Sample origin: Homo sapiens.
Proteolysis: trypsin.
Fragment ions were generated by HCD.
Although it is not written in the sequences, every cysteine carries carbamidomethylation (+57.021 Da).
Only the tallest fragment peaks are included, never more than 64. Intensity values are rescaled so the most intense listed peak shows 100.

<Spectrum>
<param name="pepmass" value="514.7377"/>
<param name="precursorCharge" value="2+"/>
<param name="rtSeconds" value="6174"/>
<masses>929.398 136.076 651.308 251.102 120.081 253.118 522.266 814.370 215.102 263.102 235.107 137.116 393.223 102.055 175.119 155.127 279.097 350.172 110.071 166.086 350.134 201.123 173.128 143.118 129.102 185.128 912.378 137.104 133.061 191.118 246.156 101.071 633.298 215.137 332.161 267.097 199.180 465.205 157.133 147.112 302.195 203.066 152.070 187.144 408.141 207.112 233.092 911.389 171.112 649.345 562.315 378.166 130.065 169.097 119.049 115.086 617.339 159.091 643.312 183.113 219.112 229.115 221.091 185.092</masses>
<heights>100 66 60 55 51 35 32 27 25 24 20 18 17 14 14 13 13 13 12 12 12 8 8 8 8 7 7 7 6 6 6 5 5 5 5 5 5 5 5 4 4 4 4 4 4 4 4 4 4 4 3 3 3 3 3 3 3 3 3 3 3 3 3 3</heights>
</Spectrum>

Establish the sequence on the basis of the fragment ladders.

Since the precursor at m/z 514.7377 has charge 2+, its neutral mass is 1027.461 Da.

y ions in order from the C-terminus, measured from water plus a proton (19.018):
y1 175.119: +156.101 = R
y2 246.156: +71.037 = A
y3 393.223: +147.067 = F
y4 522.266: +129.043 = E
y5 651.308: +129.042 = E
y6 814.370: +163.062 = Y
y7 929.398: +115.028 = a gap consistent with D
Intact peptide (MH+) less the final y ion: 99.07 = V

b ions, from the N-terminus, starting at a proton (1.007):
b2 215.102: +214.095 = a gap consistent with D + V
b3 378.166: +163.064 = Y

Together the steps give V<115.028>YEEFAR, with each open stretch written as its mass.

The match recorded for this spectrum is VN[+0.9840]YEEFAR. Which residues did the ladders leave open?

N[+0.9840] weighs 115.027, for the gap of 115.028.
Calculated mass 1027.461 Da; observed 1027.461 Da.

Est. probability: 0.99
Fragment assignments: immonium E at 102.055, immonium F at 120.081, immonium Y at 136.076, y1 at 175.119, internal-FA-CO at 191.118, b2 at 215.102, internal-FA at 219.112, y2 at 246.156, internal-N[+0.9840]Y-CO at 251.102, internal-N[+0.9840]Y at 279.097, a3 at 350.172, b3 at 378.166, y3 at 393.223, internal-N[+0.9840]YE at 408.141, y7^2+ at 465.205, y4 at 522.266, y5-H2O at 633.298, y5 at 651.308, y6 at 814.370, y7-H2O at 911.389, y7-NH3 at 912.378, y7 at 929.398